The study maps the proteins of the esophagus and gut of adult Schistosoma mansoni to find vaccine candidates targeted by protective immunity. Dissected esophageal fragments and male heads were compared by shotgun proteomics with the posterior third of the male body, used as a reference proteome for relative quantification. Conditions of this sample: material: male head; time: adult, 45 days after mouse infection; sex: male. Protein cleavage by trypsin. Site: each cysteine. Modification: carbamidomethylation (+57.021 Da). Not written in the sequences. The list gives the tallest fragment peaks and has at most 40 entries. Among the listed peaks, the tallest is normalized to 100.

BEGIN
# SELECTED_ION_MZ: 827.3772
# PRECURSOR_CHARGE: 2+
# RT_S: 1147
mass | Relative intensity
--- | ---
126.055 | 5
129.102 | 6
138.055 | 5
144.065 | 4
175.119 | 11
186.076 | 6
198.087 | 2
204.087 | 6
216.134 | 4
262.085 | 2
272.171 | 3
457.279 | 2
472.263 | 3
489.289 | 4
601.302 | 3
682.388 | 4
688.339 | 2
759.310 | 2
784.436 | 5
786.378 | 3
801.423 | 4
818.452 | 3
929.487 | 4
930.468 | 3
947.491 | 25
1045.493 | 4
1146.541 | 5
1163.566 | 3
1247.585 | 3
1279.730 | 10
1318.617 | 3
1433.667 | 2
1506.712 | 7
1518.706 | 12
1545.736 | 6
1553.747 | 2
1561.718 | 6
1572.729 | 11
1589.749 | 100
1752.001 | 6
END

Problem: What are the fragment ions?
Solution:
175.119  y(1)
198.087  b(2)-CH4SO
262.085  b(2)
472.263  y(4)-NH3
489.289  y(4)
601.302  y(5)-NH3
801.423  y(7)-NH3
818.452  y(7)
929.487  y(8)-H2O
930.468  y(8)-NH3
947.491  y(8)
1045.493  y(9)-NH3
1146.541  y(10)-NH3
1163.566  y(10)
1247.585  y(11)-NH3
1506.712  y(13)

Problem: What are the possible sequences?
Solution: M(ox)NQTTDESLEASRR
Probability correct: 99%